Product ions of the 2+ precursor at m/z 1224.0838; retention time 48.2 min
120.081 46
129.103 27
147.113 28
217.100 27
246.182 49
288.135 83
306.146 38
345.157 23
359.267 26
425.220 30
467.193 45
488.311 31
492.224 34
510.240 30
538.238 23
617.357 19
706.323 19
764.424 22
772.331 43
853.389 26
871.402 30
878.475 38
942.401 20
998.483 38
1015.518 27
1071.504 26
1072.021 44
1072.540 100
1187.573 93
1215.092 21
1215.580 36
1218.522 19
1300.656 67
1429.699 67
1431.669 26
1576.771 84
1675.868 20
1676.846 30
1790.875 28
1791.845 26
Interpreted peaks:
ion	m/z
imm(F)	120.081
y1-H2O+	129.103
y1+	147.113
b2-H2O+	217.100
y2+	246.182
b3-H2O+	288.135
b3+	306.146
y3+	359.267
FGFD internal	467.193
y4+	488.311
b5-H2O+	492.224
b5+	510.240
y5+	617.357
y6+	764.424
b7+	772.331
b8-H2O+	853.389
b8+	871.402
y7+	878.475
y8+	1015.518
y18++	1071.504
y9+	1072.540
y10+	1187.573
precursor-H2O++	1215.092
precursor-NH3++	1215.580
y11+	1300.656
y12+	1429.699
y13+	1576.771
y15+	1790.875
Best hit: FSAFGFDVFEIDGHNFEEIVK (high)
Chemical formula: C116H159N25O34
Calculated mass: 2446.1481 Da
Precursor error: +2.0 ppm
Bonds covered: 17 of 20
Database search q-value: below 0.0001
Protein: Transketolase, N terminal half (MMP1115, Q6LY76)
Position in protein: 202-222
Measured neutral mass: 2446.153 Da
Residues whose order the peaks leave open: F1-A3, F4-G5

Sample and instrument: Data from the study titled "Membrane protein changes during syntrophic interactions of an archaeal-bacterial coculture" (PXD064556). The study covers Nitratidesulfovibrio vulgaris str. Hildenborough and Methanococcus maripaludis S2. Sample conditions: treatment: monoculture; material: whole cells; medium: CCMA medium, anaerobic, 37 °C; time: stationary phase. Proteins were digested with trypsin. The measurements used Orbitrap Exploris 480 as the mass spectrometer and HCD for fragmentation.